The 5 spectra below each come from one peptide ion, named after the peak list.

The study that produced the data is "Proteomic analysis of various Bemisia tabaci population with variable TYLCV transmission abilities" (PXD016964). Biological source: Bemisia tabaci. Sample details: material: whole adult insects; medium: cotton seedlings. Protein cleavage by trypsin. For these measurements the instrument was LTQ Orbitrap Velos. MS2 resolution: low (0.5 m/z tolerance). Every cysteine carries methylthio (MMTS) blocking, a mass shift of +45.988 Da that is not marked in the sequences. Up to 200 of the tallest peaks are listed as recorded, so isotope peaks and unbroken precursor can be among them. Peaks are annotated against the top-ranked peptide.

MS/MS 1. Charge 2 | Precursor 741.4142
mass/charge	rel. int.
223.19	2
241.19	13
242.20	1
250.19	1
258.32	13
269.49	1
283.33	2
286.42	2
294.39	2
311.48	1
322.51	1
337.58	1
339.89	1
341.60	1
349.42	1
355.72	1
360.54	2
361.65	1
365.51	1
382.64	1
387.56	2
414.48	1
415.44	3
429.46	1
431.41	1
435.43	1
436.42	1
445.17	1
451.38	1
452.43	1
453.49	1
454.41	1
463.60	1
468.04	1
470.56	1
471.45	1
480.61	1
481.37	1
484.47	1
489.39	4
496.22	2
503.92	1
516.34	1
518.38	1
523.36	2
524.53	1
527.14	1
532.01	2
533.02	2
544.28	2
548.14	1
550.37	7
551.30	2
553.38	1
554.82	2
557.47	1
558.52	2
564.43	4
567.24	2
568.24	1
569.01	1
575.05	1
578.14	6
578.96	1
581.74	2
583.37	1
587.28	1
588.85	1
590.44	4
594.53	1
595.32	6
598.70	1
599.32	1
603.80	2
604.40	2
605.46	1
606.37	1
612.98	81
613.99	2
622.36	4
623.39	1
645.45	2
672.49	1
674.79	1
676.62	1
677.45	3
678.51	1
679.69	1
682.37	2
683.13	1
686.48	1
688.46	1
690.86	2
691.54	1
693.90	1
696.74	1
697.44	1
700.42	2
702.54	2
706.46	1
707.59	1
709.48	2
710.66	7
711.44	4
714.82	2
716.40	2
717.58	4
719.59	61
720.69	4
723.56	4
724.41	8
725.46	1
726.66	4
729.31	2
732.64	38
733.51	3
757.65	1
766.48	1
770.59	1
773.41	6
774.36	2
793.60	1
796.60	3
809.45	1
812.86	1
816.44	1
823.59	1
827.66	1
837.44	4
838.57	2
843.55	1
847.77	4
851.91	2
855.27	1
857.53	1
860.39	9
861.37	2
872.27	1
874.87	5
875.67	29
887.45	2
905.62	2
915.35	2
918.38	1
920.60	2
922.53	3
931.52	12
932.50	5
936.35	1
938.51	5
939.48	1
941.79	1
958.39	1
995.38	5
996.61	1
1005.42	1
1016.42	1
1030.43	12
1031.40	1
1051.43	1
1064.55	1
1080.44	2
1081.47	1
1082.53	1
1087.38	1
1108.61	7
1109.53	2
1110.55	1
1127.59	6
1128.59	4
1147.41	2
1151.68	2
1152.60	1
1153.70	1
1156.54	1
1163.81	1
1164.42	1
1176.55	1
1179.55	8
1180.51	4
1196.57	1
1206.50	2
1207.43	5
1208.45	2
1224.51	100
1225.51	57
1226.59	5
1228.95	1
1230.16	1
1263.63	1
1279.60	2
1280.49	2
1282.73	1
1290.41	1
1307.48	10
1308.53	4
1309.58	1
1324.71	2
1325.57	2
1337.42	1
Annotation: 544.28 y5; 716.40 y7; 773.41 y8; 860.39 y9; 931.52 y10; 1030.43 y11; 1127.59 y12; 564.43 y12^2; 1224.51 y13; 612.98 y13^2; 690.86 y14^2; 258.32 b2; 622.36 b6; 709.48 b7; 837.44 b9; 938.51 b10; 995.38 b11; 1108.61 b12; 1179.55 b13; 1307.48 b14; 241.19 b2-17; 604.40 b6-18; 732.64 parent-18^2; 623.39 b6 isotope; 774.36 y8 isotope; 838.57 b9 isotope; 861.37 y9 isotope; 932.50 y10 isotope; 939.48 b10 isotope; 1031.40 y11 isotope; 1128.59 y12 isotope; 1180.51 b13 isotope; 1225.51 y13 isotope; 1308.53 b14 isotope
Plausible peptides:
1. TRPPVASGATGLAQR | very strong
Molecular formula: C62H108N22O20
Intensity explained: 54%
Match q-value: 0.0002
Protein's organism: Bemisia tabaci

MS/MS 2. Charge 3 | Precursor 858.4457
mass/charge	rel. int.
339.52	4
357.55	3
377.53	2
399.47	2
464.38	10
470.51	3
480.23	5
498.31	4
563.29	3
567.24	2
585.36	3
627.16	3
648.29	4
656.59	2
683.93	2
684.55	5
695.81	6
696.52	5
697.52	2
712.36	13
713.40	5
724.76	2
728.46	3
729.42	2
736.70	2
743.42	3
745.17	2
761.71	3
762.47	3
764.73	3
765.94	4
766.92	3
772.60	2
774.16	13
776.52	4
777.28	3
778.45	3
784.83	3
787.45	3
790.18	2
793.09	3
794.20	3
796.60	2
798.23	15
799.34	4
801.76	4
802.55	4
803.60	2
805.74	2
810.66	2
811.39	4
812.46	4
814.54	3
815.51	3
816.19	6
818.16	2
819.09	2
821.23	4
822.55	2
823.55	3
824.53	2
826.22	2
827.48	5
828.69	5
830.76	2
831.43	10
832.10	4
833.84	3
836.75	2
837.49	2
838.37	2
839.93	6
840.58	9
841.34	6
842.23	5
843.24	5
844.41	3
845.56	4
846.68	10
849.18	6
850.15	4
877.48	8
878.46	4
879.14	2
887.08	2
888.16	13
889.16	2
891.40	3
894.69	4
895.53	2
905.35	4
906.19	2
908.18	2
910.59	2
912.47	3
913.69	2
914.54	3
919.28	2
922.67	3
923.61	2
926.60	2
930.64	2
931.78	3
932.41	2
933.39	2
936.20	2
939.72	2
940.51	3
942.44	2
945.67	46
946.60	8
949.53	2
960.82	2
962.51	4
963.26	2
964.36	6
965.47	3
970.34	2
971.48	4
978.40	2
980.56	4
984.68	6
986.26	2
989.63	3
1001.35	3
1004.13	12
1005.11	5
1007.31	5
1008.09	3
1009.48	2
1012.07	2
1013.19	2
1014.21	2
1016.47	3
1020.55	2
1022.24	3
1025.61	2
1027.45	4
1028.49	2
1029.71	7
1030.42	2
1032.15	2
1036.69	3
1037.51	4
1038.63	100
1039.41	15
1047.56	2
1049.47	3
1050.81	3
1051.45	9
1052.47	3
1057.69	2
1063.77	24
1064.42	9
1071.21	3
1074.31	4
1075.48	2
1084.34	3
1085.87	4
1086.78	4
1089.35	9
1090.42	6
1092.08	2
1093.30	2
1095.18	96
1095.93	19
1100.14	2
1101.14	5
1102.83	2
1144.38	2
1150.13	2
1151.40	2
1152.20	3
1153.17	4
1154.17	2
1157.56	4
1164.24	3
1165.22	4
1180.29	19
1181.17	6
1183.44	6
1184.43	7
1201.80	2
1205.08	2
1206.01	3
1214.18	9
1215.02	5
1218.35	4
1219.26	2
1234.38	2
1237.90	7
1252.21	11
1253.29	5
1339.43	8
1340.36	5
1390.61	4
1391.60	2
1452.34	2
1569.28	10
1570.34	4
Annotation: 728.46 y6; 877.48 y7; 964.36 y8; 1051.45 y9; 1390.61 y12; 774.16 y13^2; 831.43 y14^2; 888.16 y15^2; 945.67 y16^2; 1038.63 y17^2; 1095.18 y18^2; 498.31 b5; 912.47 b8; 1027.45 b9; 1214.18 b21^2; 1180.29 y20^2 or y10; 878.46 y7 isotope; 965.47 y8 isotope; 1028.49 b9 isotope; 1052.47 y9 isotope; 1391.60 y12 isotope
Plausible peptides:
1. VDGILWDLDRPLESSCNLQLLK | very strong
Molecular formula: C113H185N29O35S2
Intensity explained: 34%
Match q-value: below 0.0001
Protein's organism: Bemisia tabaci

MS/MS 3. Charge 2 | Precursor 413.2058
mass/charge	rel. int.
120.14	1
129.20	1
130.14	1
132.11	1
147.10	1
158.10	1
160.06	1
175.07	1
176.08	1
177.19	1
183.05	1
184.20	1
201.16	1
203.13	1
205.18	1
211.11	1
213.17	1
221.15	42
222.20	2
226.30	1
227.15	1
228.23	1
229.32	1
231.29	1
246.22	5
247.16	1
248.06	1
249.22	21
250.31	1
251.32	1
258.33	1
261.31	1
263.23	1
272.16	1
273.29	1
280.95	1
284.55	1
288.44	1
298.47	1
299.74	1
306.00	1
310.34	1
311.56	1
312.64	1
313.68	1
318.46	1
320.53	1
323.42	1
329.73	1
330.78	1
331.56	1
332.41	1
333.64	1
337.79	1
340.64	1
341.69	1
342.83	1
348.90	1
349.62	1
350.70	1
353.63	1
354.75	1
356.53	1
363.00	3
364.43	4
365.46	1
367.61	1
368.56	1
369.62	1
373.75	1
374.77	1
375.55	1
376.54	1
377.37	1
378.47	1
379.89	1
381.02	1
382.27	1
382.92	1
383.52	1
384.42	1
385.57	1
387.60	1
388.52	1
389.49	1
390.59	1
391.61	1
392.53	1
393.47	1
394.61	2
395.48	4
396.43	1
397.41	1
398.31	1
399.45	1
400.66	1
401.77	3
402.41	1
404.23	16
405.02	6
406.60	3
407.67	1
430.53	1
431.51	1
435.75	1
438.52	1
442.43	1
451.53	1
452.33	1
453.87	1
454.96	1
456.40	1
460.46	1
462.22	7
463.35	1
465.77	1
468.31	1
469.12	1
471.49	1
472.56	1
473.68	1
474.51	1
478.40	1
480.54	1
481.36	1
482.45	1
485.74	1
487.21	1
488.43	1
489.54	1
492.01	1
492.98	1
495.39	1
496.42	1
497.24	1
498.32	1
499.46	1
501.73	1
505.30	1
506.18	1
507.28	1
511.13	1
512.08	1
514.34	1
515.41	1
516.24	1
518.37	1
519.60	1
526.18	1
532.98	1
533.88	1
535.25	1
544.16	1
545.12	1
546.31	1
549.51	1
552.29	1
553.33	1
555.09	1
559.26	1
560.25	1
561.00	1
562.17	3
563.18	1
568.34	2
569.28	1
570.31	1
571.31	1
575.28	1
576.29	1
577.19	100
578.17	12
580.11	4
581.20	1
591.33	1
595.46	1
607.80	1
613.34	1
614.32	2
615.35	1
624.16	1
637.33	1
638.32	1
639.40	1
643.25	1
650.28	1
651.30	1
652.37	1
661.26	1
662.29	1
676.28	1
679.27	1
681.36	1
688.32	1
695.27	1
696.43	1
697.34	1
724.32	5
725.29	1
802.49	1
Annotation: 246.22 y2; 462.22 y4; 577.19 y5; 724.32 y6; 363.00 y6^2; 249.22 b2; 580.11 b5; 562.17 b5-18; 221.15 a2; 404.23 parent-18^2; 463.35 y4 isotope; 563.18 b5-18 isotope; 578.17 y5 isotope; 581.20 b5 isotope; 725.29 y6 isotope
Plausible peptides:
1. TFDSEVK | strong
Molecular formula: C36H56N8O14
Intensity explained: 66%
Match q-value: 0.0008
Protein's organism: Bemisia tabaci

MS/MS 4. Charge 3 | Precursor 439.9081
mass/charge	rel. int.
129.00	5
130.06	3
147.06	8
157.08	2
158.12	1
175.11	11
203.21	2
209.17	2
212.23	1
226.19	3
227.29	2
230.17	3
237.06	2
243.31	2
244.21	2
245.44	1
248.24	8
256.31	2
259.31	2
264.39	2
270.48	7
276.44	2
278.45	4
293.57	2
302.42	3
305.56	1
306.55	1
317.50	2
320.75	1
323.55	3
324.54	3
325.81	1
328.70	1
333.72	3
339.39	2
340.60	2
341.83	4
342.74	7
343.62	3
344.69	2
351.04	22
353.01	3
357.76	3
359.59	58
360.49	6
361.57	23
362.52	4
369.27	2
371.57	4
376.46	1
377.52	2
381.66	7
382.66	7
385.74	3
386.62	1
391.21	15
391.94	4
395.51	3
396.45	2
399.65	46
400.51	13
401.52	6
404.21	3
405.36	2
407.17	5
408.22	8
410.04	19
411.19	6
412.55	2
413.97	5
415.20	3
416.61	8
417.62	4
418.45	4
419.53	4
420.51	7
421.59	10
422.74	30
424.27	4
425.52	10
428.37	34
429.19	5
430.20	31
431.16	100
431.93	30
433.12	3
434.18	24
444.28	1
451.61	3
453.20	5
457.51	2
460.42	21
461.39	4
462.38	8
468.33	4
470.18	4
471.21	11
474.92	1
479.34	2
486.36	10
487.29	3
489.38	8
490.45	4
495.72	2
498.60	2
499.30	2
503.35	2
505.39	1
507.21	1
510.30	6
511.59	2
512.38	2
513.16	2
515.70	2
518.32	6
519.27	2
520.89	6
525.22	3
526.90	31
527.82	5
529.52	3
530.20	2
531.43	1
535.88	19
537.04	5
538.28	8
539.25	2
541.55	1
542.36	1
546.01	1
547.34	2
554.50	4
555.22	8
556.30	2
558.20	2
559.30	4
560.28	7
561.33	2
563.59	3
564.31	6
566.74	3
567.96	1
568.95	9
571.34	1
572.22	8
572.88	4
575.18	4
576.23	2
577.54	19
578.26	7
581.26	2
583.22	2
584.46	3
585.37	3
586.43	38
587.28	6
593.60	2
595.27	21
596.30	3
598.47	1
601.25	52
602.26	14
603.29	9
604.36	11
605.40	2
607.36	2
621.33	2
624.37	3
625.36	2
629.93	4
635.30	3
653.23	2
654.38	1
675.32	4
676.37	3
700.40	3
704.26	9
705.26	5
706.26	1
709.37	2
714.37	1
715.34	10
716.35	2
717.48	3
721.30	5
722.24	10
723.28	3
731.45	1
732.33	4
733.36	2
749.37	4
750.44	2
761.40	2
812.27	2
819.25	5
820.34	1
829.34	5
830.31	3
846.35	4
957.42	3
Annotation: 147.06 y1; 248.24 y2; 361.57 y3; 489.38 y4; 717.48 y6; 359.59 y6^2; 460.42 y8^2; 399.65 b3; 486.36 b4; 601.25 b5; 715.34 b6; 535.88 b9^2; 586.43 b10^2; 526.90 b9-18^2; 577.54 b10-18^2; 434.18 parent-18^3; 362.52 y3 isotope; 400.51 b3 isotope; 487.29 b4 isotope; 602.26 b5 isotope; 716.35 b6 isotope
Plausible peptides:
1. RLESDNNKLTK | very strong
Molecular formula: C54H96N18O20
Intensity explained: 31%
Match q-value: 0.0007
Protein's organism: Bemisia tabaci

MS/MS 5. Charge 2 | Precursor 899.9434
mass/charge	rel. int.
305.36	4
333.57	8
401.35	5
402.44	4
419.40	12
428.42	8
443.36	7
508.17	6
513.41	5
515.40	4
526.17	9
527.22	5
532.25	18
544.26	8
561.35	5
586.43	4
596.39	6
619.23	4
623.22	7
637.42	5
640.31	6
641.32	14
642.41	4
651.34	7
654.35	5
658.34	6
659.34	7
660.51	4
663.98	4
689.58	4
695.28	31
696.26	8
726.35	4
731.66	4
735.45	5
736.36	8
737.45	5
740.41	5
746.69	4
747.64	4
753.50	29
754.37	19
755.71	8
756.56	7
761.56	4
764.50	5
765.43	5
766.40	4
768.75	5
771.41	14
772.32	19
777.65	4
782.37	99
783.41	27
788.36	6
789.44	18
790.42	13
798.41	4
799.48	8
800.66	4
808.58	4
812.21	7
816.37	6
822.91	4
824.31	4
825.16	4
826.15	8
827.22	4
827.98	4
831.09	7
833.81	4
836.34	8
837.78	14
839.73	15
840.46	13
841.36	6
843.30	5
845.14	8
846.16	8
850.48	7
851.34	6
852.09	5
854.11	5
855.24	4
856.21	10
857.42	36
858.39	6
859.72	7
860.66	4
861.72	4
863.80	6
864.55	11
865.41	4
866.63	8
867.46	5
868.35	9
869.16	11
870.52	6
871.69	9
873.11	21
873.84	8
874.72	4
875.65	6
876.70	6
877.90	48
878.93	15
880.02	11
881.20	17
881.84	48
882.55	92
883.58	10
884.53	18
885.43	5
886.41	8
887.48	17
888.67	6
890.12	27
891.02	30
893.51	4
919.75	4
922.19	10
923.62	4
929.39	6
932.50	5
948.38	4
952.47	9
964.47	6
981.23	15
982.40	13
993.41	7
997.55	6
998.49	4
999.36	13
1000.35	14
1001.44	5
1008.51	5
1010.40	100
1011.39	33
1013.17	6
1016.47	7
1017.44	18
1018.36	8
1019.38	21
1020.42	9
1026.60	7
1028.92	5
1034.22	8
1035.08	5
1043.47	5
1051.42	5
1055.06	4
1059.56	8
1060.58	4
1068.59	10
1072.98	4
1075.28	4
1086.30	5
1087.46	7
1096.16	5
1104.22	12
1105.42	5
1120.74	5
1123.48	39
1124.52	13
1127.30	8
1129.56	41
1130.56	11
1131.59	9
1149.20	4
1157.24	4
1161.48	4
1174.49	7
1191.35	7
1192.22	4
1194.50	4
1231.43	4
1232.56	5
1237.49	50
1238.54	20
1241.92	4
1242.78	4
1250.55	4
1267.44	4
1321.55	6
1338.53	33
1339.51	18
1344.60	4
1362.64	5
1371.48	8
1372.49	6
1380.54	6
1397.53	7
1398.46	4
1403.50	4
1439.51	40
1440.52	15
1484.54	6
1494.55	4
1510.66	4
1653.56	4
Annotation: 532.25 y5; 695.28 y6; 782.37 y7; 1010.40 y9; 1123.48 y10; 1237.49 y11; 1338.53 y12; 1439.51 y13; 1510.66 y14; 799.48 y15^2; 1017.44 b11; 1267.44 b13; 1380.54 b14; 1494.55 b15; 993.41 y9-17; 1321.55 y12-17; 772.32 b9-17; 999.36 b11-18; 1000.35 b11-17; 1087.46 b12-17; 1362.64 b14-18; 891.02 parent-18^2; 696.26 y6 isotope; 783.41 y7 isotope; 1001.44 b11-17 isotope; 1011.39 y9 isotope; 1018.36 b11 isotope; 1124.52 y10 isotope; 1238.54 y11 isotope; 1339.51 y12 isotope; 1440.52 y13 isotope
Plausible peptides:
1. GGSSATTNLDISYLNSAK | very strong
Molecular formula: C75H123N21O30
Intensity explained: 33%
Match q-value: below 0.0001
Protein's organism: Bemisia tabaci